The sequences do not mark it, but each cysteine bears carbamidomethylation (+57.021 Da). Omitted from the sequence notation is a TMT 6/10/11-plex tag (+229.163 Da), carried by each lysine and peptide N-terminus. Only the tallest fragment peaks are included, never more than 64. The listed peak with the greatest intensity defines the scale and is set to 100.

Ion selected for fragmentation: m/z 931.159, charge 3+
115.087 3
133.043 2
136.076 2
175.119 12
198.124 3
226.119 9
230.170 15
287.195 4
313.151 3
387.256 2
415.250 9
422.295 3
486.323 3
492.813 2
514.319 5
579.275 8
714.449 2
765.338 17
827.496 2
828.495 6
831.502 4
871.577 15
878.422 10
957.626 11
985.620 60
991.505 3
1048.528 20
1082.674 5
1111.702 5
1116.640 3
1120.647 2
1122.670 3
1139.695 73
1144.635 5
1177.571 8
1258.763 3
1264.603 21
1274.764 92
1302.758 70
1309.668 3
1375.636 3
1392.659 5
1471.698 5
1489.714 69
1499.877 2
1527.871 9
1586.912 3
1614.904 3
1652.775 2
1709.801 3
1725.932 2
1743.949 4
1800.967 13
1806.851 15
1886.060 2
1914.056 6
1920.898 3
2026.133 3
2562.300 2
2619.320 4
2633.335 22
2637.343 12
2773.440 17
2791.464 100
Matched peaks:
* 175.119 = y(1) +R
* 579.275 = y(4) +CMI
* 765.338 = y(6) +GE
* 878.422 = y(7) +L
* 991.505 = y(8) +L
* 1048.528 = y(9) +G
* 1177.571 = y(10) +E
* 1264.603 = y(11) +S
* 1392.659 = y(12) +Q
* 1489.714 = y(13) +P
* 1652.775 = y(14) +Y
* 1709.801 = y(15) +G
* 1806.851 = y(16) +P
* 1920.898 = y(17) +N
* 287.195 = b(1) +G
* 415.250 = b(2) +Q
* 514.319 = b(3) +V
* 871.577 = b(4) +K
* 985.620 = b(5) +N
* 1082.674 = b(6) +P
* 1139.695 = b(7) +G
* 1302.758 = b(8) +Y
* 1527.871 = b(10) +PQ
* 1614.904 = b(11) +S
* 1743.949 = b(12) +E
* 1800.967 = b(13) +G
* 1914.056 = b(14) +L
* 1375.636 = y(12)-NH3
* 1471.698 = y(13)-H2O
* 1122.670 = b(7)-NH3
* 1725.932 = b(12)-H2O
* 387.256 = a(2)
* 486.323 = a(3)
* 957.626 = a(5)
* 1111.702 = a(7)
* 1274.764 = a(8)
* 1499.877 = a(10)
* 1586.912 = a(11)
* 1886.060 = a(14)
* 2791.464 = precursor
* 198.124 = internal-PQ-CO
* 226.119 = internal-PQ
* 313.151 = internal-PQS
* 133.043 = imm. C(cam)
* 136.076 = imm. Y
* 230.170 = intact tag
Peptide matches:
1) GQVKNPGYPQSEGLLGECMIR [high]
Formula: C115[13C]8H201N31[15N]2O36S2
Monoisotopic mass: 2790.4563 Da
Cleavages seen: 17 of 20
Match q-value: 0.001
Species: Homo sapiens
Neutral mass: 2790.455 Da

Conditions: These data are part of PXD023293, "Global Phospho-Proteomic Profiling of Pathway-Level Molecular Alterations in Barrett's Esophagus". Origin (species): Homo sapiens. Digestion protease: trypsin. Measurements were performed with Q Exactive HF-X as the instrument. Charge deconvolution was applied to those fragments whose charge was readable.